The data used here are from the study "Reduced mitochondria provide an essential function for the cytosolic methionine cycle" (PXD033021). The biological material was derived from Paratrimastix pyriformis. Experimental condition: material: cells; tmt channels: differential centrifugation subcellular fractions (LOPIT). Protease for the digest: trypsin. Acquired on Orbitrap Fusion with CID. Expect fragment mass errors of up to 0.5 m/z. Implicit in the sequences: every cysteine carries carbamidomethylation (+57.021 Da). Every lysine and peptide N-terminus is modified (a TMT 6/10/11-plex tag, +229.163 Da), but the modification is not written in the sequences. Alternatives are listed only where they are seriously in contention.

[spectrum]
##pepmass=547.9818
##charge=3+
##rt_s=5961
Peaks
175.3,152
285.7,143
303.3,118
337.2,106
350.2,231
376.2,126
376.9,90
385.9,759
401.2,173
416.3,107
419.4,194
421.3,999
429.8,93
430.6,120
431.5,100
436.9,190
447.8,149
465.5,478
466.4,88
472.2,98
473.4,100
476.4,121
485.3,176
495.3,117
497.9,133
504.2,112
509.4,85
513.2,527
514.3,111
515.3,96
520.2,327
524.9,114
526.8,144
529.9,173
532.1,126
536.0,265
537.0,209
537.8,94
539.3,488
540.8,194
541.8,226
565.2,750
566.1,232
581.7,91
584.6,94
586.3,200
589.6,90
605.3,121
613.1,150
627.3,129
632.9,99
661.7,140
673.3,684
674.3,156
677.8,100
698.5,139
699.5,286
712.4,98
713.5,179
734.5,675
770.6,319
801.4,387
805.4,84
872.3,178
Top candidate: ALTALAAQCPQLR
How sure: high
Lower-ranked matches: none
Modifications: only the fixed ones; Calculated mass: 1640.9235 Da; Mass error: +0.0 ppm; Intensity explained: 46%; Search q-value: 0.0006; Taxon: Paratrimastix pyriformis; Observed mass: 1640.924 Da; Termini: one end was not made by the enzyme
Marked peaks:
416.3	y3
513.2	y4
673.3	y5
337.2	y5^2+
801.4	y6
401.2	y6^2+
872.3	y7
436.9	y7^2+
472.2	y8^2+
586.3	b4
385.9	b6^2+
421.3	b7^2+
485.3	b8^2+
565.2	b9^2+
677.8	b11^2+
734.5	b12^2+
514.3	y4 M+1
674.3	y5 M+1